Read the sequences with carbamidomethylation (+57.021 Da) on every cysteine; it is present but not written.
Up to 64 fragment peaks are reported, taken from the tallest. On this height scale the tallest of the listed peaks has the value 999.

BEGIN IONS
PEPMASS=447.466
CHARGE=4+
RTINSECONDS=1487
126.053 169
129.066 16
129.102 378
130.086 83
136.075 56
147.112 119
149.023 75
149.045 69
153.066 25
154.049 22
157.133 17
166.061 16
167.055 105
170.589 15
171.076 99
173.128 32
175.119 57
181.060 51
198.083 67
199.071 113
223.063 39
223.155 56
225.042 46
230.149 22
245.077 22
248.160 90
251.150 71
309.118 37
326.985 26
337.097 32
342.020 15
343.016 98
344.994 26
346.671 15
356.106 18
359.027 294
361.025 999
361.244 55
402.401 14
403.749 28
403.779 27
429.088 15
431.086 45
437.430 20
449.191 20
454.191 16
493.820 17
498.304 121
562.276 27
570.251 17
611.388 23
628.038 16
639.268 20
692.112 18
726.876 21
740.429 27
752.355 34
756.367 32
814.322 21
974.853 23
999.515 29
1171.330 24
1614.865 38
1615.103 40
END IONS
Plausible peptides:
1. ESQDEAKGSDEIHITK (0.90)
Modified residues: none
Formula: C73H119N21O31
Calculated monoisotopic mass: 1785.8381 Da
Backbone bonds with an ion: 7 of 15
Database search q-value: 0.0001
Source protein: 14-3-3 epsilon 2 (Q95W36)
Protein positions: 69-84
Residues whose order the peaks leave open: E1-K7, G8-D10
Matched peaks:
147.112	y1
248.160	y2
361.244	y3
498.304	y4
611.388	y5
740.429	y6
999.515	y9
129.102	y1-H2O
130.086	y1-NH3
230.149	y2-H2O
199.071	b2-H2O

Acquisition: Organism of origin: Schistosoma mansoni. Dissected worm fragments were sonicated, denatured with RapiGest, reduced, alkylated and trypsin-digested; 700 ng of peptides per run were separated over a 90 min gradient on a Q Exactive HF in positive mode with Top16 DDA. Sample conditions: material: esophageal fragment of adult worm; time: adult, 45 days after mouse infection. Protein cleavage by trypsin. Mass spectrometer used: Q Exactive HF.